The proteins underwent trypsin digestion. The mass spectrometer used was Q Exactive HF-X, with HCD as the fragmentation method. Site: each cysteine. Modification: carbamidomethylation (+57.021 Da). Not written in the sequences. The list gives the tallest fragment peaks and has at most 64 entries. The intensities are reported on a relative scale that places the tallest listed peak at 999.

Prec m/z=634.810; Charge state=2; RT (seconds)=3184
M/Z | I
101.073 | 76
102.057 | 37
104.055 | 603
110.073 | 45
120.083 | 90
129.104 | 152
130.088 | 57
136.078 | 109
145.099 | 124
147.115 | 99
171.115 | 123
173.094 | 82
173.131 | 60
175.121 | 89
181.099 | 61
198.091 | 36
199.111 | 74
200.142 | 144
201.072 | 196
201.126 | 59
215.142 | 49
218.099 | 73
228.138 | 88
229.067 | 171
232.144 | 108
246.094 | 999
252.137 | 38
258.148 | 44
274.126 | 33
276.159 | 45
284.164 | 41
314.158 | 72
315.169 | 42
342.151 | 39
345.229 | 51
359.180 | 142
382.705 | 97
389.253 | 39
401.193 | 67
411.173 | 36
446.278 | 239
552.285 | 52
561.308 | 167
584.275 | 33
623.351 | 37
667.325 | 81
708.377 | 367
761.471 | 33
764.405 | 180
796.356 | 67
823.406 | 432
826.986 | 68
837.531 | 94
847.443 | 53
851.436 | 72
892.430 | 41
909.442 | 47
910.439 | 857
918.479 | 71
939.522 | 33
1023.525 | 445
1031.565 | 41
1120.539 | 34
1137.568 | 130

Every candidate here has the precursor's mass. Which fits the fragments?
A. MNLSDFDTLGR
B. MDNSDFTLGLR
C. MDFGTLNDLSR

The answer is A.

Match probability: 99%
Assignments:
- 246.094: b2
- 910.439: y8
- 104.055: imm. M
- 1023.525: y9
- 823.406: y7
- 708.377: y6
- 446.278: y4
- 229.067: b2-NH3
- 561.308: y5
- 200.142: internal NL-CO
- 359.180: b3
- 1137.568: y10
- 171.115: internal LG
- 232.144: y2
- 120.083: imm. F
- 175.121: y1
- 228.138: internal NL
- 218.099: a2
- 173.131: internal LS-CO
- 201.126: internal LS
- 345.229: y3
- 215.142: internal TL
- 315.169: internal NLS
- 892.430: y8-H2O
- 342.151: b3-NH3
- 1120.539: y10-NH3